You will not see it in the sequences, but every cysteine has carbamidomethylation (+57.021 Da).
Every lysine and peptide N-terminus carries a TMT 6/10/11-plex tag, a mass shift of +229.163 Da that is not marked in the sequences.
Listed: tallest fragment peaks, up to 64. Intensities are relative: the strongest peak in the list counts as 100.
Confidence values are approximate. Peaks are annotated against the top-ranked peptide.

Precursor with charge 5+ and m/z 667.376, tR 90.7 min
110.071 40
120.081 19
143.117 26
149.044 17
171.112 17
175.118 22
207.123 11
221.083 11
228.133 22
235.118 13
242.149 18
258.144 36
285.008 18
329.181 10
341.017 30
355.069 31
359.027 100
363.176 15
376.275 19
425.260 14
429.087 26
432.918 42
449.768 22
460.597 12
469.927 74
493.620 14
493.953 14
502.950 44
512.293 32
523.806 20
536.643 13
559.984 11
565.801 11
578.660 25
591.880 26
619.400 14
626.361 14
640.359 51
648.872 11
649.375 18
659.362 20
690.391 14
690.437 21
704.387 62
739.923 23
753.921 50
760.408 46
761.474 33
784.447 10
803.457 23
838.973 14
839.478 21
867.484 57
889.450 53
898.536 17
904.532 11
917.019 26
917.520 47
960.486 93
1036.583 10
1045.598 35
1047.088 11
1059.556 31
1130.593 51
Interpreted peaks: 175.118 -> y1 +R | 425.260 -> y3 +HI | 512.293 -> y4 +S | 659.362 -> y5 +F | 760.408 -> y6 +T | 889.450 -> y7 +E | 960.486 -> y8 +A | 1059.556 -> y9 +V | 1130.593 -> y10 +A | 565.801 -> y10^2 | 619.400 -> b3 +IYL | 690.437 -> b4 +A | 761.474 -> b5 +A | 898.536 -> b6 +H | 449.768 -> b6^2 | 1045.598 -> b7 +F | 640.359 -> b9^2 +PH | 704.387 -> b10^2 +Q | 469.927 -> b10^3 | 753.921 -> b11^2 +V | 502.950 -> b11^3 | 803.457 -> b12^2 +V | 838.973 -> b13^2 +A | 867.484 -> b14^2 +G | 578.660 -> b14^3 | 917.019 -> b15^2 +V | 649.375 -> b16^3 +L | 1036.583 -> b18-H2O^2 | 143.117 -> VA-CO internal | 171.112 -> VA internal | 207.123 -> PH-CO internal | 228.133 -> QV internal | 235.118 -> PH internal | 242.149 -> GIA internal | 258.144 -> LSG internal | 329.181 -> SGIA internal | 363.176 -> PHQ internal | 110.071 -> H immonium | 120.081 -> F immonium | 839.478 -> b13^2 isotope | 917.520 -> b15^2 isotope
Ranked matches:
- IYLAAHFPHQVVAGVLSGIAVAETFSHIR | confident
Modifications: only the fixed ones
Formula: C153[13C]4H243N40[15N]O39
Calculated mass: 3331.8396 Da
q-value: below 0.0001
Taxon: Mus musculus
Order not shown by the fragments: I1-L3, P8-H9, S17-I19, H27-I28

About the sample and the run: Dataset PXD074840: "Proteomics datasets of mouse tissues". The sample was taken from Mus musculus. Sample conditions: strain: C57BL/6N; sex: male and female mixed in TMT set. Peptides were produced with trypsin as the protease. Mass spectrometer Orbitrap Exploris 240, fragmentation HCD.